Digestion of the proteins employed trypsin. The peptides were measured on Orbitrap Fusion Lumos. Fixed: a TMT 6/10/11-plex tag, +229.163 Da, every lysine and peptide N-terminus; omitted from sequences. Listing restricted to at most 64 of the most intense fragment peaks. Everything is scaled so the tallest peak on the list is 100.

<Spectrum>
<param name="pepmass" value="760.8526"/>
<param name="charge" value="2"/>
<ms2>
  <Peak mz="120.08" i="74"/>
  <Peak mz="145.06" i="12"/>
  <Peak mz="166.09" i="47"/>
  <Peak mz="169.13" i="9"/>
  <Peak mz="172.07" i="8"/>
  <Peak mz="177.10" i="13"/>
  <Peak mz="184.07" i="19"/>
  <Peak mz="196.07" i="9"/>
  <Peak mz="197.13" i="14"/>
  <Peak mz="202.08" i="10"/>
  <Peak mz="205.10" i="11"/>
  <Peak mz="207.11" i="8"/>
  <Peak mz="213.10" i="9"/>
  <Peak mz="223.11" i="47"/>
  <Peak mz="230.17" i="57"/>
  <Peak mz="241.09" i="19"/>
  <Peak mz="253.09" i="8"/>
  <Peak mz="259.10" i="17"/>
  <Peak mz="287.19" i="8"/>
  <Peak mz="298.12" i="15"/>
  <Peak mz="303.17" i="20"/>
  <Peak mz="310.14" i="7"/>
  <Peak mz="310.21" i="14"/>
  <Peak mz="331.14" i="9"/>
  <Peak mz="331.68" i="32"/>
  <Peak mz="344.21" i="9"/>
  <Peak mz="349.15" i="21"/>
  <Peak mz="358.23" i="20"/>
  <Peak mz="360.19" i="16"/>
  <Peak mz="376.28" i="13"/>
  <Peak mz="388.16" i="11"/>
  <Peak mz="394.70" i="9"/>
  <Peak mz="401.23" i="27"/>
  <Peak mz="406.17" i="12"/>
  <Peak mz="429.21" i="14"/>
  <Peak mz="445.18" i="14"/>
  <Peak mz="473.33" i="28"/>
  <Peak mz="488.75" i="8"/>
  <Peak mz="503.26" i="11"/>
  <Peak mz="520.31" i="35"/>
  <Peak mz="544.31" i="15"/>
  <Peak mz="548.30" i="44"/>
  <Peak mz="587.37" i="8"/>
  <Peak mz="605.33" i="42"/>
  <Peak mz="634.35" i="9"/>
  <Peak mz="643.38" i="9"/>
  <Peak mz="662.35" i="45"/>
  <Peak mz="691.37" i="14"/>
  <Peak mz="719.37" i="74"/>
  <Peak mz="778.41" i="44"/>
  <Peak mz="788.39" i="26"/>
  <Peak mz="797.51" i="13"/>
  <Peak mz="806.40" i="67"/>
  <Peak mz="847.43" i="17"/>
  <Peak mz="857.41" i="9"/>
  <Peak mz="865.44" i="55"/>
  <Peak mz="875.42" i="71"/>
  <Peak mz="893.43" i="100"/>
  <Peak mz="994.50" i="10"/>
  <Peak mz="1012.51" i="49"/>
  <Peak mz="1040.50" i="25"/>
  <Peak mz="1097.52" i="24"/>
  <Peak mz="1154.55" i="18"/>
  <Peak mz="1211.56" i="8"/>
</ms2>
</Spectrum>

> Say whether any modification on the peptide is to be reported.
No, there is none to report.

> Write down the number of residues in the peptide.
It contains 16 residues.

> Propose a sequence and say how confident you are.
{"GGGFGGGSSFGGGSGF": "very strong"}

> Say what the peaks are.
F immonium 120.08; int. GS 145.06; y1 166.09; int. GGG 172.07; int. GGS-H2O 184.07; int. GGS 202.08; y2-H2O 205.10; y2 223.11; intact tag 230.17; int. GGGS 259.10; b1 287.19; y3 310.14; b2 344.21; y4-H2O 349.15; b3 401.23; y5-H2O 406.17; a4 520.31; b4 548.30; b5 605.33; a6 634.35; b6 662.35; a7 691.37; b7 719.37; a8 778.41; b8-H2O 788.39; b8 806.40; a9 865.44; b9-H2O 875.42; b9 893.43; a10 1012.51; b10 1040.50; b11 1097.52; b12 1154.55; b13 1211.56

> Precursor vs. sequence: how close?
Error in ppm: +0.8 (calculated m/z 760.8520).